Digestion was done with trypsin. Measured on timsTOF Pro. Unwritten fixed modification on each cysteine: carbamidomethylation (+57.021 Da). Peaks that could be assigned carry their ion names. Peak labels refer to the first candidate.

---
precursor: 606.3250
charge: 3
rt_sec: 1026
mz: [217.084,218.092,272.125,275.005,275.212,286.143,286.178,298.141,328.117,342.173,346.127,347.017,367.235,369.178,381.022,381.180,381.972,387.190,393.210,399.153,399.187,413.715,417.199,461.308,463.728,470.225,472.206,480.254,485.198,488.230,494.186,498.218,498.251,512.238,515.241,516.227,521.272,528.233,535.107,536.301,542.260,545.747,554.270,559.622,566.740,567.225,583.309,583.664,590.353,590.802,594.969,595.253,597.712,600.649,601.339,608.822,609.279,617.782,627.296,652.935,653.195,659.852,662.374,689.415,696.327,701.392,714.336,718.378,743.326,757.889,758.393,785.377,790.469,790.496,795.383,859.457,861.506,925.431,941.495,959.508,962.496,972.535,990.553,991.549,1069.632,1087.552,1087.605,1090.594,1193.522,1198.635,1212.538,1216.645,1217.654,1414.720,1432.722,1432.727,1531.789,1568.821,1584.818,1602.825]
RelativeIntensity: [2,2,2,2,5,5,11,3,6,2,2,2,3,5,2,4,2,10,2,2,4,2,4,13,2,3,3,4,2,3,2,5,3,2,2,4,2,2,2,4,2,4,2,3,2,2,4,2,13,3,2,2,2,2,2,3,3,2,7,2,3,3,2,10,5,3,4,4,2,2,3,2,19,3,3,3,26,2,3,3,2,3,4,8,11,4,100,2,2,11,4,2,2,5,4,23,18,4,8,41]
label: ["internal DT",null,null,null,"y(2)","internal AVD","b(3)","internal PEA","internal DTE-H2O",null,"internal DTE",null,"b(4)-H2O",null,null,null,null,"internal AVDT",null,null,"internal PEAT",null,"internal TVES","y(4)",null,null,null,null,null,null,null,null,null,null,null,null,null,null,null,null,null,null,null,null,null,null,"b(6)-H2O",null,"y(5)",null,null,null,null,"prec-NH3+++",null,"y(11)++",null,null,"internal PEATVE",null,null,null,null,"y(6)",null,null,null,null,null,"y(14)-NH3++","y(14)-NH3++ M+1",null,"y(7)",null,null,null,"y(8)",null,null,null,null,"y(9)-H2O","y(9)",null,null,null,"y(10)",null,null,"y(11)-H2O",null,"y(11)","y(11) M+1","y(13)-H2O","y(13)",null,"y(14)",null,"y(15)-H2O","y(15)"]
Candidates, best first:
- TIAVDTEPEATVESVKK (prob. 0.99)
Modifications: none; Calculated monoisotopic mass: 1815.9466 Da; Backbone bonds with an ion: 12 of 16; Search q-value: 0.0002; Order not fixed by the main ion series: T1-I2, D5-T6, S14-V15